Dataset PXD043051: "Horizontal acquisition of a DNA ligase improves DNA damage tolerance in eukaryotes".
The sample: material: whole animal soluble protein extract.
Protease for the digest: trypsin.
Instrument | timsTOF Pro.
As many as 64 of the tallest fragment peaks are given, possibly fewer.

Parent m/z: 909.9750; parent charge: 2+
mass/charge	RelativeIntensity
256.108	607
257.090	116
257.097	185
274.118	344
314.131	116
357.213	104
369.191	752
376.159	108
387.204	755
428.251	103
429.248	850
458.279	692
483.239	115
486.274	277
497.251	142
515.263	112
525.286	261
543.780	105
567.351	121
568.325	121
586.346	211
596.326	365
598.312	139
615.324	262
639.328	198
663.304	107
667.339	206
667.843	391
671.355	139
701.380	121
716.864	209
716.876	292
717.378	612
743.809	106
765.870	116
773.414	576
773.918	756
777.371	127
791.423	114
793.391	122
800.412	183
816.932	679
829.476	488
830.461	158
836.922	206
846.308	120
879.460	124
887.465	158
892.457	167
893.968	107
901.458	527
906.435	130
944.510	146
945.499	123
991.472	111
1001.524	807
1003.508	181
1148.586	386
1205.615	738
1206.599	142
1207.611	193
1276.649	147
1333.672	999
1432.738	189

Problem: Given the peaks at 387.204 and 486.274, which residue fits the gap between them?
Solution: The residue matching the gap of 99.070 is valine (V), residue mass 99.068.

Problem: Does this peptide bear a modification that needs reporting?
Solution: No.

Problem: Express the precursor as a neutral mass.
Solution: Subtract 1.00728 from the m/z and multiply the result by 2: 1817.935 Da.

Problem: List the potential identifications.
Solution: WSLVGAGFGDMLRPANK
Conf.: 0.99
Could also be: -

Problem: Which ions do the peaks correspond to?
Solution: 256.108 (b2-H2O), 274.118 (b2), 357.213 (internal SLVG), 369.191 (b3-H2O), 387.204 (b3), 429.248 (y4), 458.279 (a4), 486.274 (b4), 525.286 (b5-H2O), 568.325 (y5-NH3), 596.326 (b6-H2O), 667.339 (y13++), 671.355 (b7), 716.876 (y14++), 773.414 (y15++), 773.918 (y15++ isotope), 800.412 (b8-H2O), 816.932 (y16++), 829.476 (y7), 836.922 (b16++), 901.458 (prec-NH3++), 944.510 (y8), 1001.524 (y9), 1148.586 (y10), 1205.615 (y11), 1276.649 (y12), 1333.672 (y13), 1432.738 (y14)

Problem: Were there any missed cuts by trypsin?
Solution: The peptide contains none.